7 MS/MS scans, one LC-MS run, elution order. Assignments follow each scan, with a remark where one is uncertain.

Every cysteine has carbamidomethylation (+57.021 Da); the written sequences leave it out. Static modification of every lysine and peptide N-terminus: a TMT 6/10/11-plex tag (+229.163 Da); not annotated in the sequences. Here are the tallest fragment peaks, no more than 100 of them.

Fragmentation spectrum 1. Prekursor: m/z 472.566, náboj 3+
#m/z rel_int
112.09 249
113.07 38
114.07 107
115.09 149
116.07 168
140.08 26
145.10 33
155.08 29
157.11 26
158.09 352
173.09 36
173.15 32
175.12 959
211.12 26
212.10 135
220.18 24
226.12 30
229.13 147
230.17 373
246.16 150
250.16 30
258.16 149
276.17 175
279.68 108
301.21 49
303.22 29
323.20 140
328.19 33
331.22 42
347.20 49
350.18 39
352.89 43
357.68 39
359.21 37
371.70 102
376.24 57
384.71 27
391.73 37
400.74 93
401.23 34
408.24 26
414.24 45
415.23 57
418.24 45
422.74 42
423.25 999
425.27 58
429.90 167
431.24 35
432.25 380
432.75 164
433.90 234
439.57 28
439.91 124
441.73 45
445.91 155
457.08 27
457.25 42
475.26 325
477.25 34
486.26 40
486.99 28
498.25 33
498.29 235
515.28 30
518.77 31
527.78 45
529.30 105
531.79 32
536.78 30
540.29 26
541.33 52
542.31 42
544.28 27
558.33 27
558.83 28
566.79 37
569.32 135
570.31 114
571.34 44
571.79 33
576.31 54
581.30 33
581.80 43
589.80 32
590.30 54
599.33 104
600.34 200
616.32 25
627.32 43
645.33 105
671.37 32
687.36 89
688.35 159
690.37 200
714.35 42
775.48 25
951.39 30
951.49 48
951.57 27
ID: ERAS[Phospho]STGATAR
Match confidence: more likely than not, 65%
Other possibilities: ERASS[Phospho]TGATAR [less likely, 35%]
Source protein: Uncharacterized protein (CHLRE_01g025600v5, A0A2K3E6D0)
Protein's organism: Chlamydomonas reinhardtii
Precursor neutral mass: 1414.676 Da
Ion assignments, taking the likeliest candidate:
- R-NH3 immonium, 112.09
- y1-H2O, 157.11
- y1-NH3, 158.09
- y1, 175.12
- y2-NH3, 229.13
- intact tag, 230.17
- y2, 246.16
- b2 2+, 258.16
- b4-H3PO4 2+, 328.19
- a1, 331.22
- y3, 347.20
- b1, 359.21
- b5-H3PO4 2+, 371.70
- y4, 418.24
- parent-H3PO4 3+, 439.91
- y5-H2O, 457.25
- y5, 475.26
- b8-H3PO4 2+, 486.26
- b2-NH3, 498.29
- b9-H3PO4 2+, 536.78
- b3-NH3, 569.32
- y6, 576.31
- y7-H2O, 645.33

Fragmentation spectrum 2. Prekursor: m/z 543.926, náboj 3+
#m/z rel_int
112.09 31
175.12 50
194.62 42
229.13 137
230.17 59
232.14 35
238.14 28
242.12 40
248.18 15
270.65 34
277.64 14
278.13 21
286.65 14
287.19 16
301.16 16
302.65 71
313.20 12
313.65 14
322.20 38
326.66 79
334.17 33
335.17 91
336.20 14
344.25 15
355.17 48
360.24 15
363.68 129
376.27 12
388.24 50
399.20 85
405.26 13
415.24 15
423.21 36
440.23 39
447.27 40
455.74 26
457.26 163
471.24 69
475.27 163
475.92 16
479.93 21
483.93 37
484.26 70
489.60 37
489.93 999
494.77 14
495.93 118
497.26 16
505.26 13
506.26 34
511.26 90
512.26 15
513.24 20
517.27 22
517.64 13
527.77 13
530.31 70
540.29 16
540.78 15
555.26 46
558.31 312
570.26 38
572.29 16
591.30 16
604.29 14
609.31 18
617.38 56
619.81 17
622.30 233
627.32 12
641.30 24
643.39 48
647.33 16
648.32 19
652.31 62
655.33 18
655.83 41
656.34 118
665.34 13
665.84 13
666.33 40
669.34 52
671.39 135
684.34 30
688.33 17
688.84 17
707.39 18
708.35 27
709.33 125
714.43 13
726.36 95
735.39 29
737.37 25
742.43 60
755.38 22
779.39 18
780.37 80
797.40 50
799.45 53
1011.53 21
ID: GTSM[Oxidation]IAGPDS[Phospho]RGR
Match confidence: almost certain, 99%
PTMs: oxidation on M4 and phosphorylation on S10
Source protein: Fibrocystin-L (CHLRE_07g340450v5, A0A2K3DKH4)
Protein's organism: Chlamydomonas reinhardtii
Precursor neutral mass: 1628.756 Da
Ion assignments:
- R-NH3 immonium, 112.09
- y1, 175.12
- y3 2+, 194.62
- y4-H3PO4 2+, 229.13
- intact tag, 230.17
- y2, 232.14
- y5-H3PO4 2+, 286.65
- b1, 287.19
- y6-H3PO4 2+, 335.17
- a2, 360.24
- y7-H3PO4 2+, 363.68
- b2, 388.24
- y8-H3PO4 2+, 399.20
- a3, 447.27
- y9-H3PO4 2+, 455.74
- b3-H2O, 457.26
- b3, 475.27
- parent-H3PO4 3+, 511.26
- b4-CH4SO, 558.31
- y5-H3PO4, 572.29
- b4-H2O, 604.29
- b4, 622.30
- y6-H3PO4, 669.34
- b5-CH4SO, 671.39
- a5, 707.39
- y7-H3PO4, 726.36
- b5, 735.39
- b6-CH4SO, 742.43
- y8-H3PO4, 797.40
- b7-CH4SO, 799.45
- b9-CH4SO, 1011.53

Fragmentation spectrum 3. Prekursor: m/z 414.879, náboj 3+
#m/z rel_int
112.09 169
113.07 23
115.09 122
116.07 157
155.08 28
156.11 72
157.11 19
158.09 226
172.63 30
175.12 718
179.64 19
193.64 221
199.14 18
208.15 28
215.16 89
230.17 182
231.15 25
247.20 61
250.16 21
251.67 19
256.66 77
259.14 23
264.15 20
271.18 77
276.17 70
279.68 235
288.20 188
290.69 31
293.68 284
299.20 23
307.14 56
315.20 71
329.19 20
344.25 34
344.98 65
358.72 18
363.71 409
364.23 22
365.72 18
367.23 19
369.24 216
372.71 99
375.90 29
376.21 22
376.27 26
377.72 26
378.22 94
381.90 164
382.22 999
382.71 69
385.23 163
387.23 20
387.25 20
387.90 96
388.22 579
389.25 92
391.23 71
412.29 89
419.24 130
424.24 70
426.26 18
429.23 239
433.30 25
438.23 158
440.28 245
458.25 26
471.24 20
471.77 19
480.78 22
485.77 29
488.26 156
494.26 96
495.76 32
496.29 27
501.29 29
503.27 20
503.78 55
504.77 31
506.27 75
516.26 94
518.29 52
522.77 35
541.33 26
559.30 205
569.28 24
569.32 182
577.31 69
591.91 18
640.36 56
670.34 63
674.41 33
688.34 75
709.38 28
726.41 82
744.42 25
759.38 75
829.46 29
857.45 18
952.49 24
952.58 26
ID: RAEAS[Phospho]MLR
Match confidence: almost certain, 99%
PTMs: phosphorylation on S5
Source protein: Cilia- and flagella-associated protein 53 (CFAP53, A8IRJ7)
Protein's organism: Chlamydomonas reinhardtii
Precursor neutral mass: 1241.615 Da
Ion assignments:
- R-NH3 immonium, 112.09
- y1-H2O, 157.11
- y1-NH3, 158.09
- y1, 175.12
- b1 2+, 193.64
- intact tag, 230.17
- y2-NH3, 271.18
- y2, 288.20
- b3 2+, 293.68
- b4 2+, 329.19
- b5-H3PO4 2+, 363.71
- parent-H3PO4 3+, 382.22
- y3, 419.24
- b6-H3PO4 2+, 429.23
- b2-NH3, 440.28
- b7-H3PO4 2+, 485.77
- y4-H3PO4, 488.26
- y5-H3PO4, 559.30
- b3-NH3, 569.32
- b4-NH3, 640.36
- y6-H3PO4, 688.34
- b5-H3PO4, 726.41
- y7-H3PO4, 759.38
- b6-H3PO4, 857.45

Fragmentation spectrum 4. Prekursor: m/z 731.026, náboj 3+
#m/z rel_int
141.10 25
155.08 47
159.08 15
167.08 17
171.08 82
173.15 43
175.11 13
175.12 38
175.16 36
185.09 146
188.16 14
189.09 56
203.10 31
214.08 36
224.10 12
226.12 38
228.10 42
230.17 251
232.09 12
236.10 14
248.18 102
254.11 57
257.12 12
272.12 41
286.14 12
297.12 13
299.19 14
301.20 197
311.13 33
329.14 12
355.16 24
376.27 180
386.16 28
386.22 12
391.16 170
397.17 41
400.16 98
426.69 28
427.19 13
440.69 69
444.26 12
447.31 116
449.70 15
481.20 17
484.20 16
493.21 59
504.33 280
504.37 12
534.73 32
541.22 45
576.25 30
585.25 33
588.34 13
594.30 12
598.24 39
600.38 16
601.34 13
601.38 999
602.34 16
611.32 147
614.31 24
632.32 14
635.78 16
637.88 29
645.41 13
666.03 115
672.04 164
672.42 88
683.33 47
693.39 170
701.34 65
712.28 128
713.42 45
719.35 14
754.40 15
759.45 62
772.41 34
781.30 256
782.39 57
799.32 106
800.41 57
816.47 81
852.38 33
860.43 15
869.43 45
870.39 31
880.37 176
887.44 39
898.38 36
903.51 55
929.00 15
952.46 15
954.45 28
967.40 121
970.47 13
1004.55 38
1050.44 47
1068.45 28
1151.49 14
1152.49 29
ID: S[Phospho]SGGNSVSTTTSGSAPGAK
Match confidence: highly likely, 90%
Other possibilities: SS[Phospho]GGNSVSTTTSGSAPGAK [less likely, 5%]
PTMs: phosphorylation on S1
Source protein: EF-hand domain-containing protein (CHLRE_01g036150v5, A0A2K3E723)
Protein's organism: Chlamydomonas reinhardtii
Precursor neutral mass: 2190.056 Da
Ion assignments, taking the likeliest candidate:
- internal PG, 155.08
- internal SA, 159.08
- internal ST-H2O, 171.08
- internal TT-CO, 175.11
- internal TT-H2O, 185.09
- internal ST, 189.09
- internal TT, 203.10
- internal SGS-H2O, 214.08
- internal APG, 226.12
- intact tag, 230.17
- internal SGS, 232.09
- y4 2+, 301.20
- y1, 376.27
- b2-H3PO4, 386.22
- b1, 397.17
- y2, 447.31
- b2, 484.20
- y3, 504.33
- b3, 541.22
- b4, 598.24
- y4, 601.38
- b5-H3PO4, 614.31
- y5, 672.42
- b6-H3PO4, 701.34
- b5, 712.28
- y6, 759.45
- b6-H2O, 781.30
- b6, 799.32
- b7-H3PO4, 800.41
- y7, 816.47
- a7, 870.39
- b7-H2O, 880.37
- b8-H3PO4, 887.44
- b7, 898.38
- y8, 903.51
- b8-H2O, 967.40
- y9, 1004.55
- b9-H2O, 1068.45

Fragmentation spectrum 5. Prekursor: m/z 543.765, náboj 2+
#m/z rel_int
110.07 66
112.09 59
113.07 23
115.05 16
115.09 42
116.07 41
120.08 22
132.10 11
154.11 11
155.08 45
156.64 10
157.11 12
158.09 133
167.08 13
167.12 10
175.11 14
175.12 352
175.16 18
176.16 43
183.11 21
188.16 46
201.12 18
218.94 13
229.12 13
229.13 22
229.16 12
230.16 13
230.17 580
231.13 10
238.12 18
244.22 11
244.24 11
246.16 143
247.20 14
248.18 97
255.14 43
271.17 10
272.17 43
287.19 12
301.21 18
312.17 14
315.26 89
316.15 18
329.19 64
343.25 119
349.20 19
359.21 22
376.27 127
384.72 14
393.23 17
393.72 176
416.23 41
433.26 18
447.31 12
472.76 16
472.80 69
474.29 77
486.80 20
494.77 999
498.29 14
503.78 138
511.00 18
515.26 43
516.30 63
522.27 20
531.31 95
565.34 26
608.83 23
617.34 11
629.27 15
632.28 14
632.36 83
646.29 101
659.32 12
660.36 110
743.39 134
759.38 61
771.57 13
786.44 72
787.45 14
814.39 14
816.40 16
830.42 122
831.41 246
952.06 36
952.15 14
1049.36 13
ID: LMGET[Phospho]AR
Match confidence: almost certain, 98%
PTMs: phosphorylation on T5
Source protein: Uncharacterized protein (CHLRE_02g095149v5, A0A2K3E1X6)
Protein's organism: Chlamydomonas reinhardtii
Precursor neutral mass: 1085.515 Da
Ion assignments:
- R-NH3 immonium, 112.09
- y1-H2O, 157.11
- y1-NH3, 158.09
- y1, 175.12
- y2-NH3, 229.13
- intact tag, 230.17
- y2, 246.16
- a1, 315.26
- y3-H3PO4, 329.19
- b1, 343.25
- b2, 474.29
- parent-H3PO4 2+, 494.77
- y5-H3PO4, 515.26
- b3, 531.31
- a4, 632.36
- y6-H3PO4, 646.29
- b4, 660.36
- b5-H3PO4, 743.39

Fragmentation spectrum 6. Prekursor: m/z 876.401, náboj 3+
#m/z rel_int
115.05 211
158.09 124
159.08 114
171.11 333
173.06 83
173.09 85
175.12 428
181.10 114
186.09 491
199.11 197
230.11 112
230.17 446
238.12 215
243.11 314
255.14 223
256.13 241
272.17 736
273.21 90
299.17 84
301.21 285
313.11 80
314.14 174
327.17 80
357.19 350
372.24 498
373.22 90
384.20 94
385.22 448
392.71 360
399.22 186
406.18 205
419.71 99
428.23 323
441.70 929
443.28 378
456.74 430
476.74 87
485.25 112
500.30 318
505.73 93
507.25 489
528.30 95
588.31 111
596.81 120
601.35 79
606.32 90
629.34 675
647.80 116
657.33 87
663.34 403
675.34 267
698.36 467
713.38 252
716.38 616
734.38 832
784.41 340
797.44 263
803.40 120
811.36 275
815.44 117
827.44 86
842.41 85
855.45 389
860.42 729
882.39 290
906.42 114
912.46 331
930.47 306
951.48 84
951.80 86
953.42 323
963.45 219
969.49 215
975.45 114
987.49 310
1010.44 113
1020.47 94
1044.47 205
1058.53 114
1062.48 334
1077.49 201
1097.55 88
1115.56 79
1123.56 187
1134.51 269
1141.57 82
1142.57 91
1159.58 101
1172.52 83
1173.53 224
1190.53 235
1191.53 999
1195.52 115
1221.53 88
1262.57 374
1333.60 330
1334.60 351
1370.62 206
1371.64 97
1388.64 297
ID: AAAGESVDGAT[Phospho]PTGASDGGASSQTPR
Match confidence: highly likely, 90%
Other possibilities: AAAGESVDGATPT[Phospho]GASDGGASSQTPR [less likely, 5%]
PTMs: phosphorylation on T11
Source protein: Uncharacterized protein (CHLRE_01g034500v5, A0A2K3E742)
Protein's organism: Chlamydomonas reinhardtii
Precursor neutral mass: 2626.181 Da
Ion assignments, taking the likeliest candidate:
- y1-NH3, 158.09
- y1, 175.12
- internal GGA, 186.09
- internal TGA, 230.11
- intact tag, 230.17
- internal PTG-H2O, 238.12
- y2-NH3, 255.14
- internal PTG, 256.13
- y2, 272.17
- a1, 273.21
- b1, 301.21
- internal QTP, 327.17
- b2, 372.24
- y3, 373.22
- b3, 443.28
- b4, 500.30
- y5, 588.31
- a5, 601.35
- b5, 629.34
- y6-H2O, 657.33
- y6, 675.34
- b6-H2O, 698.36
- b6, 716.38
- b7-H2O, 797.44
- y8, 803.40
- b7, 815.44
- y9-H2O, 842.41
- y9, 860.42
- b8-H2O, 912.46
- b8, 930.47
- b9-H2O, 969.49
- y10, 975.45
- b9, 987.49
- y11-H2O, 1044.47
- b10, 1058.53
- y11, 1062.48
- b11-H3PO4, 1141.57
- b11-H3PO4 13C, 1142.57
- y13-H2O, 1172.52
- y13, 1190.53
- b11-H2O, 1221.53
- y15-H2O, 1370.62
- y15, 1388.64

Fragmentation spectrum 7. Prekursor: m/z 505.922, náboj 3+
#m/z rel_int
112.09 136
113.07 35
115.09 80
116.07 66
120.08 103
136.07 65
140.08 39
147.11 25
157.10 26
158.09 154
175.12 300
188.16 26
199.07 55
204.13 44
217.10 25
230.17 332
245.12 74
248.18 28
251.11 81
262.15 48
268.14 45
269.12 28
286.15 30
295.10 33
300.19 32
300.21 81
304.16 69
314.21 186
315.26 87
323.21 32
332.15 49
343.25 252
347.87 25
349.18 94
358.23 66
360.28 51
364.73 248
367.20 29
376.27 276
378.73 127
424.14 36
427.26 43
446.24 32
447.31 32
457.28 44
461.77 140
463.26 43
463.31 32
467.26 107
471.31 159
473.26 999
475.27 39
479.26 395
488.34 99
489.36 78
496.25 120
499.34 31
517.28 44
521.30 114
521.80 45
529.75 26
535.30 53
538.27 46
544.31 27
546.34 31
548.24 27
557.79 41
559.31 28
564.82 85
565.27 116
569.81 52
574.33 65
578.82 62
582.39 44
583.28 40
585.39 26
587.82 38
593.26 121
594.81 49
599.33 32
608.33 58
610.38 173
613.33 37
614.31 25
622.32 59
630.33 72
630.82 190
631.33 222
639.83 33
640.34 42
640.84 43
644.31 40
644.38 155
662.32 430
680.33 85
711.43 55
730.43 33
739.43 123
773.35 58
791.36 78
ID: LQREPS[Phospho]FSSR
Match confidence: almost certain, 99%
PTMs: phosphorylation on S6
Source protein: Nephrocystin 3-like N-terminal domain-containing protein (CHLRE_03g159350v5, A0A2K3DW96)
Protein's organism: Chlamydomonas reinhardtii
Precursor neutral mass: 1514.744 Da
Ion assignments:
- R-NH3 immonium, 112.09
- F immonium, 120.08
- y1-NH3, 158.09
- y1, 175.12
- intact tag, 230.17
- y2-NH3, 245.12
- y2, 262.15
- internal RE-H2O, 268.14
- internal RE, 286.15
- b3 2+, 314.21
- a1, 315.26
- y3-NH3, 332.15
- b1, 343.25
- y3, 349.18
- b4 2+, 378.73
- b5 2+, 427.26
- b6-H3PO4 2+, 461.77
- b2, 471.31
- parent-H3PO4 3+, 473.26
- y4, 496.25
- b7-H3PO4 2+, 535.30
- y9-H3PO4 2+, 538.27
- y5-H3PO4, 565.27
- b8-H3PO4 2+, 578.82
- b3-NH3, 610.38
- y6-H3PO4, 662.32
- b4-NH3, 739.43
- y7-H3PO4, 791.36

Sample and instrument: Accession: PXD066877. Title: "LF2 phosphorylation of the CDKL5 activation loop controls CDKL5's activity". Sample source (organism): Chlamydomonas reinhardtii. Flagella proteins separated by SDS-PAGE, in-gel trypsin digestion, TMT 6-plex labelling, high-pH reversed-phase fractionation (8 fractions) or Fe-NTA phosphopeptide enrichment; nanoLC C18 on Q Exactive Plus or Orbitrap Fusion. Sample conditions: method: TMT 6-plex, Q Exactive Plus. The proteins were cleaved with trypsin. Precursors were fragmented using HCD.